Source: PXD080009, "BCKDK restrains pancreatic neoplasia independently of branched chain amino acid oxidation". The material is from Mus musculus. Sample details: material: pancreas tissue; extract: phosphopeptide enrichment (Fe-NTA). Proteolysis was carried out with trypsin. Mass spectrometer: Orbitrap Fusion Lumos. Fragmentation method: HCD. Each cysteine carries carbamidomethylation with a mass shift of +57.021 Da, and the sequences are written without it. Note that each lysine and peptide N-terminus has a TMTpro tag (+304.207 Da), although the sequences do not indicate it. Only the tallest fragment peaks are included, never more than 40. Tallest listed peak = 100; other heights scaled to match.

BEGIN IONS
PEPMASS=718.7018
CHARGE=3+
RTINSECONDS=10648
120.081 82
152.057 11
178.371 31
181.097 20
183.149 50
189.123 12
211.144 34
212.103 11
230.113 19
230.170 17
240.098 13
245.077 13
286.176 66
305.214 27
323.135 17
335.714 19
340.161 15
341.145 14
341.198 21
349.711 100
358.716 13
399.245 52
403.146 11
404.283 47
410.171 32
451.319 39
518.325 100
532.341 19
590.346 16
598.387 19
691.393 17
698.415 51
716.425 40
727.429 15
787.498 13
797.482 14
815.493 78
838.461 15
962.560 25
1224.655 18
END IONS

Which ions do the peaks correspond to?
y2 +LG = 189.12, y3 +P = 286.18, b1 +V = 404.28, b2 +N = 518.33, b4 +PT = 716.43, b5 +V = 815.49, b6 +F = 962.56, b8 +FD = 1224.66, b4-H2O = 698.42, b5-H2O = 797.48, a5 = 787.50, int(PL-CO) = 183.15, int(PL) = 211.14, int(NP) = 212.10, int(DE) = 245.08, int(TADD) = 403.15, int(FFD) = 410.17, Imm-F = 120.08, cleaved tag = 305.21

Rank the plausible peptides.
VNPTVFFDITADDEPLG - 0.99

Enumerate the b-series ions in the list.
b1, b2, b4, b5, b6 and b8.

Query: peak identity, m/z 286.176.
m/z 286.176 corresponds to y3, i.e. the last 3 residues (PLG), charge 1+.

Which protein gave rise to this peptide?
Peptidyl-prolyl cis-trans isomerase A (Ppia, P17742), residues 2 to 18.

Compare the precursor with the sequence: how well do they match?
Theory gives m/z 718.7024; the error is then -0.8 ppm.